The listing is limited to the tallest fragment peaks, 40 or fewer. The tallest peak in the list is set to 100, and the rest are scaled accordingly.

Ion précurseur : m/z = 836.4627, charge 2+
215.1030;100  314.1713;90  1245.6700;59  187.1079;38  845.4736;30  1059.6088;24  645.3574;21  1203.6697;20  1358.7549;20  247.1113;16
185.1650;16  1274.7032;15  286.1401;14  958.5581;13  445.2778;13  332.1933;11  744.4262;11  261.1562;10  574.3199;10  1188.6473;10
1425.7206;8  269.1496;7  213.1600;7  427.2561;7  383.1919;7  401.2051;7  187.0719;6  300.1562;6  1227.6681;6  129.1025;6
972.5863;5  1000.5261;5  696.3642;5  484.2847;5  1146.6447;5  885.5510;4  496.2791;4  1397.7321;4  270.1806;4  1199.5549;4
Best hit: DVVIGETITVAELANK
ID confidence: near certain, 99%
Modified residues: none | Chemical formula: C73H126N18O26 | Theoretical neutral mass: 1670.9091 Da | Precursor error: +1.1 ppm | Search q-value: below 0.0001 | Protein match: Translation initiation factor IF-2 (infB, Q7MYY7)
Peak annotations: 129.1025: y1-H2O | 185.1650: int VI-CO | 187.0719: int GE | 187.1079: a2 | 213.1600: int VI | 215.1030: b2 | 261.1562: y2 | 270.1806: int VIG | 300.1562: int IGE | 314.1713: b3 | 332.1933: y3 | 401.2051: int IGET | 427.2561: b4 | 445.2778: y4 | 574.3199: y5 | 645.3574: y6 | 696.3642: b7-H2O | 744.4262: y7 | 845.4736: y8 | 958.5581: y9 | 1059.6088: y10 | 1188.6473: y11 | 1245.6700: y12 | 1358.7549: y13

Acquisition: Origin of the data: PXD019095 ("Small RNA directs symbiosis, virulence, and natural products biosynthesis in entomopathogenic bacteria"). Organism of origin: Photorhabdus laumondii. Digestion protease: trypsin. Instrument for these spectra: Q Exactive.